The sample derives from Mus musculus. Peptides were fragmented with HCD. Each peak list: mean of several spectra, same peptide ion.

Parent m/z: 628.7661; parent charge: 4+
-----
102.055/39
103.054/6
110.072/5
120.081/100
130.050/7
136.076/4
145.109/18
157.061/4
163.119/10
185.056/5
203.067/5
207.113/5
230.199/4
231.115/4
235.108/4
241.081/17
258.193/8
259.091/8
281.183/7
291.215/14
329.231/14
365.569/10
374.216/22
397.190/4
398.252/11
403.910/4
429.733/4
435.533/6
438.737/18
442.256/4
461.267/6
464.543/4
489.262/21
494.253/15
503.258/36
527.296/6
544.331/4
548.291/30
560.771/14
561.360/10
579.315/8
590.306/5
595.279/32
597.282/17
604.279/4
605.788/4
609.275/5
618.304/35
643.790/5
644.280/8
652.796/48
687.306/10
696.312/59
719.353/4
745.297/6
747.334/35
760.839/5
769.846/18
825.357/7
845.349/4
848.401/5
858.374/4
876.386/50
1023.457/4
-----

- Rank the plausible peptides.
    (itraq4)-IAC(cam)EEEFSDS(ph)DEEGEGGRK(itraq4) (0.95)

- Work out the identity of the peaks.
  - 102.06: Imm-E
- 120.08: Imm-F
- 145.11: cleaved tag
- 185.06: int. SD-H2O
- 203.07: int. SD
- 207.11: int. FS-CO
- 230.20: a1
- 235.11: int. FS
- 241.08: int. EE-H2O
- 258.19: b1
- 259.09: int. EE
- 281.18: y4++
- 291.22: y1
- 329.23: b2
- 374.22: y6++
- 429.73: y7-H2O++
- 438.74: y7++
- 461.27: a3
- 489.26: b3
- 494.25: y8-H2O++
- 503.26: y8++
- 544.33: y4-NH3
- 560.77: y9++
- 561.36: y4
- 590.31: a4
- 595.28: y10-H3PO4++
- 618.30: b4
- 652.80: y11-H3PO4++
- 696.31: y12-H3PO4++
- 745.30: y12++
- 769.85: y13-H3PO4++
- 848.40: a6
- 858.37: b6-H2O
- 876.39: b6
- 1023.46: b7